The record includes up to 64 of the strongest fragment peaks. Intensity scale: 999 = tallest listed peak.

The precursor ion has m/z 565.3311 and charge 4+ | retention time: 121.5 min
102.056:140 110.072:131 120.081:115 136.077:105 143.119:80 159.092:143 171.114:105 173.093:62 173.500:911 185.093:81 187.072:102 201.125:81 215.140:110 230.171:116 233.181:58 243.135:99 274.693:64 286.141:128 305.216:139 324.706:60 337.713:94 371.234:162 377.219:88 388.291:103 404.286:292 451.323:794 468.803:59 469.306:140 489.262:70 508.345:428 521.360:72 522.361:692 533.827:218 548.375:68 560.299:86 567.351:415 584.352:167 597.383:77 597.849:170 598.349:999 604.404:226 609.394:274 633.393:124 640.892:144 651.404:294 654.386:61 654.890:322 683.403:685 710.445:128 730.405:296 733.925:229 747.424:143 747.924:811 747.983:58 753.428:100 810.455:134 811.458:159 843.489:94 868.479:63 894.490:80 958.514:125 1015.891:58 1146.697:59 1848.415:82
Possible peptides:
  (tmtpro)-K(tmtpro)AEEELGELEAK(tmtpro)	99%
Monoisotopic mass: 2257.2987 Da; Precursor mass error: -1.5 ppm; Matched intensity: 42%; Cleavages seen: 9 of 11; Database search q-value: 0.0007; Protein match: Structural maintenance of chromosomes protein 3 (Smc3, Q9CW03); Location: 684-695; Protein's organism: Mus musculus; Order not shown by the fragments: K1-E3
Labelled peaks: [(102.056, "immonium E"), (305.216, "cleaved tag"), (451.323, "y1"), (469.306, "b3++"), (522.361, "y2"), (533.827, "b4++"), (598.349, "b5++"), (633.393, "y3-H2O"), (651.404, "y3"), (654.890, "b6++"), (683.403, "b7++"), (747.924, "b8++")]

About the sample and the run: The sample derives from Mus musculus. Proteins were digested with trypsin. Mass spectrometer Orbitrap Fusion, fragmentation HCD.